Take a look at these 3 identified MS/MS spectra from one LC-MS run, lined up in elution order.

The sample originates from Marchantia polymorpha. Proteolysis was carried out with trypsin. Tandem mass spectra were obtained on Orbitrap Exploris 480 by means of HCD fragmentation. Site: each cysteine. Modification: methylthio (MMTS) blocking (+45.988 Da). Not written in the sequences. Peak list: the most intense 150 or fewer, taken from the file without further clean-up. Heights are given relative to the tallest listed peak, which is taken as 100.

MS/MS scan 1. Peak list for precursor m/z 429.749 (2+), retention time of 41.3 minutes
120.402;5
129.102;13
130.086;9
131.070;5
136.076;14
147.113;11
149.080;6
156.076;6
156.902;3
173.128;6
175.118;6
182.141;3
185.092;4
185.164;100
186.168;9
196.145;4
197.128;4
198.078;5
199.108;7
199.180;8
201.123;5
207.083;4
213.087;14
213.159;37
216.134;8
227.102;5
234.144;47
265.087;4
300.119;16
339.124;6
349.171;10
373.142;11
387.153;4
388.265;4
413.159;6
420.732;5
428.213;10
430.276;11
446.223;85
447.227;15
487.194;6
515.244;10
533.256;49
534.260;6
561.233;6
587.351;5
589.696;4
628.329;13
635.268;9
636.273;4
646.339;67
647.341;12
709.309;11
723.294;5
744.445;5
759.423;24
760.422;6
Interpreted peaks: 147.11 y1; 234.14 y2; 349.17 y3; 446.22 y4; 533.26 y5; 646.34 y6; 759.42 y7; 213.16 b2; 129.10 y1-H2O; 130.09 y1-NH3; 216.13 y2-H2O; 428.21 y4-H2O; 515.24 y5-H2O; 628.33 y6-H2O; 185.16 a2; 173.13 internal LS-CO; 185.09 internal SP; 201.12 internal LS; 213.09 internal PD; 300.12 internal SPD; 387.15 internal SPDS; 186.17 a2 13C; 447.23 y4 13C; 534.26 y5 13C; 647.34 y6 13C; 760.42 y7 13C
Leading candidate: VLLSPDSK 0.99
Chemical formula: C38H67N9O13 | Specificity: one end was not made by the enzyme

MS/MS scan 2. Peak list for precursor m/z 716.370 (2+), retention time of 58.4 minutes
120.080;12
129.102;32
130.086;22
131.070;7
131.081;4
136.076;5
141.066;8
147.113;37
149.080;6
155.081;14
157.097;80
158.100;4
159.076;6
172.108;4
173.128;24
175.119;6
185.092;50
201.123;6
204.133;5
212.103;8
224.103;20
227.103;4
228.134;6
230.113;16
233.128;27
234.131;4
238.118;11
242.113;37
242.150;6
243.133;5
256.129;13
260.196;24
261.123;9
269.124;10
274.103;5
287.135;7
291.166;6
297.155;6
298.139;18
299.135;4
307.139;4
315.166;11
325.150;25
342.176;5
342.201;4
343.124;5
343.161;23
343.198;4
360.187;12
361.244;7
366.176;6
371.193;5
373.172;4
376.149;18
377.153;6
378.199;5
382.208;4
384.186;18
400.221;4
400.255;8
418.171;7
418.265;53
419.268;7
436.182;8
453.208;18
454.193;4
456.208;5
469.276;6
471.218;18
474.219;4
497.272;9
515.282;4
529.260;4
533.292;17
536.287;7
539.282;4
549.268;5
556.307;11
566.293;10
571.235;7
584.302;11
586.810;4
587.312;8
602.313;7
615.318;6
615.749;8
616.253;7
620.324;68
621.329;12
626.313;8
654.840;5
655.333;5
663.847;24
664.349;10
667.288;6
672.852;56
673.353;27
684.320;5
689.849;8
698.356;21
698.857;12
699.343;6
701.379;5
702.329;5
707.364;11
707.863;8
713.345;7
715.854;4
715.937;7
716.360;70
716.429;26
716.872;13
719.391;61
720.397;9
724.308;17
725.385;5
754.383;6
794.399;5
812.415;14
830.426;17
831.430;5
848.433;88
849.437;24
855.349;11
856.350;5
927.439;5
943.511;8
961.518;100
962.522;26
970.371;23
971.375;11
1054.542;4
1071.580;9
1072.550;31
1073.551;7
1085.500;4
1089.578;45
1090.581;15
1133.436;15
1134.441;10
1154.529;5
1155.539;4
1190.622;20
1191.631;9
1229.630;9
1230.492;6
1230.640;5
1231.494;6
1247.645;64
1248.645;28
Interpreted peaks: 147.11 y1; 260.20 y2; 361.24 y3; 418.27 y4; 533.29 y5; 620.32 y6; 719.39 y7; 848.43 y8; 961.52 y9; 1089.58 y10; 1190.62 y11; 1247.65 y12; 672.85 y13 2+; 185.09 b2; 242.11 b3; 343.16 b4; 471.22 b5; 584.30 b6; 713.35 b7; 812.42 b8; 129.10 y1-H2O; 130.09 y1-NH3; 400.26 y4-H2O; 515.28 y5-H2O; 602.31 y6-H2O; 701.38 y7-H2O; 830.43 y8-H2O; 943.51 y9-H2O; 1072.55 y10-NH3; 536.29 y10-H2O 2+; 586.81 y11-H2O 2+; 1229.63 y12-H2O; 615.32 y12-H2O 2+; 663.85 y13-H2O 2+; 224.10 b3-H2O; 325.15 b4-H2O; 453.21 b5-H2O; 454.19 b5-NH3; 566.29 b6-H2O; 794.40 b8-H2O; 1154.53 b12-H2O; 157.10 a2; 315.17 a4; 556.31 a6; 707.36 precursor-H2O 2+; 131.08 internal GT-CO; 141.07 internal GT-H2O; 155.08 internal PG; 159.08 internal GT; 212.10 internal TQ-H2O; 230.11 internal TQ; 238.12 internal PGT-H2O; 242.15 internal QL; 243.13 internal LE; 256.13 internal PGT; 269.12 internal GTQ-H2O; 274.10 internal DGT; 287.14 internal GTQ; 342.20 internal LEV; 343.20 internal TQL; 371.19 internal QLE; 384.19 internal PGTQ; 400.22 internal GTQL; 497.27 internal PGTQL; 626.31 internal PGTQLE; 158.10 a2 13C; 419.27 y4 13C; 621.33 y6 13C; 664.35 y13-H2O 2+ 13C; 673.35 y13 2+ 13C; 707.86 precursor-H2O 2+ 13C; 720.40 y7 13C; 831.43 y8-H2O 13C; 849.44 y8 13C; 962.52 y9 13C; 1073.55 y10-NH3 13C; 1090.58 y10 13C; 1155.54 b12-H2O 13C; 1191.63 y11 13C; 1230.64 y12-H2O 13C; 1248.65 y12 13C
Leading candidate: SPGTQLEVSDGTLK 0.99
Chemical formula: C60H102N16O24 | Specificity: one end was not made by the enzyme

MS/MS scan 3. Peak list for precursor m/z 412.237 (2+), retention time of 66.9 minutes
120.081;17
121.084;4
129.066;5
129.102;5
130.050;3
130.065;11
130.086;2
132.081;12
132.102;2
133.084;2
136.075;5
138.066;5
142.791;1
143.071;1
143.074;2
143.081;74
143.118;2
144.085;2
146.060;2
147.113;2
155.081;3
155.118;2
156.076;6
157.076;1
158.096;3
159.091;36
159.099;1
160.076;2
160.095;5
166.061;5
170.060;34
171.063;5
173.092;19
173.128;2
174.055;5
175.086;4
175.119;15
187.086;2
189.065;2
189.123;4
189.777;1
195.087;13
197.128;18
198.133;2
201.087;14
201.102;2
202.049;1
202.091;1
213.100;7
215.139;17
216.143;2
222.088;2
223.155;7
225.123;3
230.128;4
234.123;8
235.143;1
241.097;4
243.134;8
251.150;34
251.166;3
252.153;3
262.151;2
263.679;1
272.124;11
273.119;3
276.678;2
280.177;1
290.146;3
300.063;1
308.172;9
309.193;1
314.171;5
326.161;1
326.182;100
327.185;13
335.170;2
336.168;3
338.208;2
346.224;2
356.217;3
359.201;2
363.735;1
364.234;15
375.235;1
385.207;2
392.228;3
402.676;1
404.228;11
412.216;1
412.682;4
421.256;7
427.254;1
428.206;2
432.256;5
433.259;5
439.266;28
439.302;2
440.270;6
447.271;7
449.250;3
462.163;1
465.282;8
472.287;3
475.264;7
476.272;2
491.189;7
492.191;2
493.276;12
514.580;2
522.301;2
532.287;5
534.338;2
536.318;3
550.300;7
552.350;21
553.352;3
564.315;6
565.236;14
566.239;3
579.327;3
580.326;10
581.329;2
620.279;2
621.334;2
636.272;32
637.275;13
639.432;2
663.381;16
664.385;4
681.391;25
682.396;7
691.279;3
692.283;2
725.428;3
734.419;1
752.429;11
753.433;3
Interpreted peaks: 132.10 y1; 189.12 y2; 326.18 y3; 439.27 y4; 552.35 y5; 276.68 y5 2+; 681.39 y6; 752.43 y7; 143.08 b2; 272.12 b3; 385.21 b4; 308.17 y3-H2O; 421.26 y4-H2O; 663.38 y6-H2O; 734.42 y7-H2O; 314.17 internal AEI; 338.21 internal EIL-H2O; 356.22 internal EIL; 364.23 internal ILH; 427.25 internal AEIL; 493.28 internal EILH; 144.09 b2 13C; 327.19 y3 13C; 440.27 y4 13C; 553.35 y5 13C; 664.39 y6-H2O 13C; 682.40 y6 13C; 753.43 y7 13C
Leading candidate: AAEILHGL 0.99
Chemical formula: C37H62N10O11 | Specificity: one end was not made by the enzyme